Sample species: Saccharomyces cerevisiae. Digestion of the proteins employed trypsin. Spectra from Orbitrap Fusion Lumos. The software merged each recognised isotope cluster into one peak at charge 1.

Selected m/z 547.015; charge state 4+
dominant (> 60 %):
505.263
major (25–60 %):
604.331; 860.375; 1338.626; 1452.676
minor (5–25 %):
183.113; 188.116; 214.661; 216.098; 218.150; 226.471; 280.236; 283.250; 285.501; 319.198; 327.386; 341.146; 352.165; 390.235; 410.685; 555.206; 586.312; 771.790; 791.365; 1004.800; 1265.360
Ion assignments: 218.150 -> y2, 319.198 -> y3, 390.235 -> y4, 505.263 -> y5, 604.331 -> y6, 1338.626 -> b11, 1452.676 -> b12, 791.365 -> b13 2+
Suggested sequence: KLTQNQEHTEENEVDATAK (confidence 0.90)
Mods: none | Molecular formula: C89H145N27O37 | Calculated monoisotopic mass: 2184.0295 Da | Matched intensity: 57% | Bond coverage: 7 of 18 | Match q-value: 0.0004 | Taxon: Saccharomyces cerevisiae | Measured neutral mass: 2184.031 Da | Order taken from the database: K1-E11, A18-K19